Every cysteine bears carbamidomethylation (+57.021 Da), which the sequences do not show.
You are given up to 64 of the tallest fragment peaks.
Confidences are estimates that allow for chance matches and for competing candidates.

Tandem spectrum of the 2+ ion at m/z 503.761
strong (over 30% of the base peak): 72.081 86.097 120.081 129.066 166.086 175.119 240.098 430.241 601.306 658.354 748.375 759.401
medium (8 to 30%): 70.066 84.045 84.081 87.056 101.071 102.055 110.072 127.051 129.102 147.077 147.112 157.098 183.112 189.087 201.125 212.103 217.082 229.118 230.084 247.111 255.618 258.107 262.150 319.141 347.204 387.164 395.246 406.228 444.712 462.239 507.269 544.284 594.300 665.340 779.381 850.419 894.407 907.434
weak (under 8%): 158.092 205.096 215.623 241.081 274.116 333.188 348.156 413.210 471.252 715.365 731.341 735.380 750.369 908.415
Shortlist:
- VGDTDITSAK - 80%
- VM[+15.9949]TPVDATR selected as M+1 - 5%
What each peak is, assuming the first: 147.112 (y1) | 406.228 (y4) | 735.380 (y7) | 850.419 (y8) | 907.434 (y9) | 157.098 (b2) | 201.125 (y2-NH3) | 129.102 (a2) | 72.081 (Imm-V) | 84.081 (Imm-K-NH3) | 86.097 (Imm-L/I)
Probable co-eluting peptide: EQFGNPASR (2+), giving 175.119 (y1) | 258.107 (b2) | 262.150 (y2) | 333.188 (y3) | 430.241 (y4) | 544.284 (y5) | 601.306 (y6) | 748.375 (y7)

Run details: Sample from Burkholderia sp. H5.7(2011). Sample conditions: strain: SRS-46; genome: SAMN08567954; material: cells; treatment: untreated (no uranium); dose: 0 µM uranium; time: 1 day; medium: 4 M medium with 0.04% yeast extract. Digestion: trypsin. What were the spectra measured on? Q Exactive.